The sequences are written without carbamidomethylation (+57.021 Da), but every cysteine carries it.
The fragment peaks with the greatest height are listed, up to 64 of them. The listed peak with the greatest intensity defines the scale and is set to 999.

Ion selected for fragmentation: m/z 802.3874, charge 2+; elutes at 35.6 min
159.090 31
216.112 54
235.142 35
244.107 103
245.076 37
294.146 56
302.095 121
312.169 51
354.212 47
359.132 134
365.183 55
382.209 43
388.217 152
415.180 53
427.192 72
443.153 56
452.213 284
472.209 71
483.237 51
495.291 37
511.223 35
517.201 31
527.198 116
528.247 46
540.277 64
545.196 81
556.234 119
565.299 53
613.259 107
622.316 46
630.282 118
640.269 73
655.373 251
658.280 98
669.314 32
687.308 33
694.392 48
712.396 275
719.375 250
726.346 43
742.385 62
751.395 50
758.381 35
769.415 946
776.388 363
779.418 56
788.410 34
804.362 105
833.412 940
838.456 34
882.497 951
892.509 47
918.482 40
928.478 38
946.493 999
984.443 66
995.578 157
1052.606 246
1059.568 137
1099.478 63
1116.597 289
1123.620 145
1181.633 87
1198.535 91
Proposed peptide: GWDEGILGGPGISAM[Oxidation]K (confidence 99%)
Molecular formula: C70H110N18O23S | Calculated monoisotopic mass: 1602.7712 Da | Share of listed intensity explained: 79% | Cleavages seen: 13 of 15
Peak annotations: 159.090 [Imm-W]; 216.112 [a(2)]; 244.107 [b(2)]; 245.076 [internal-DE]; 294.146 [y(2)]; 302.095 [internal-DEG]; 359.132 [b(3)]; 365.183 [y(3)]; 388.217 [y(4)-CH4SO]; 415.180 [internal-DEGI]; 452.213 [y(4)]; 517.201 [a(5)]; 545.196 [b(5)]; 565.299 [y(5)]; 622.316 [y(6)]; 630.282 [a(6)]; 640.269 [b(6)-H2O]; 655.373 [y(7)-CH4SO]; 658.280 [b(6)]; 712.396 [y(8)-CH4SO]; 719.375 [y(7)]; 758.381 [y(8)-H2O]; 769.415 [y(9)-CH4SO]; 776.388 [y(8)]; 833.412 [y(9)]; 882.497 [y(10)-CH4SO]; 928.478 [y(10)-H2O]; 946.493 [y(10)]; 995.578 [y(11)-CH4SO]; 1052.606 [y(12)-CH4SO]; 1059.568 [y(11)]; 1116.597 [y(12)]

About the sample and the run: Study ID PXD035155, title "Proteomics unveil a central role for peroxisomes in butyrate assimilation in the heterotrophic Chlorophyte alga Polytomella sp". The sample is from Polytomella sp. SAG 198.80. Total cell proteins stacked in 12% SDS-PAGE, in-gel trypsin digestion; nanoLC-MS/MS on Ultimate 3000 RSLCnano with C18 column (80 min gradient) and Q Exactive HF; label-free MS1 quantification. Proteins were proteolysed with trypsin. Acquired on Q Exactive HF.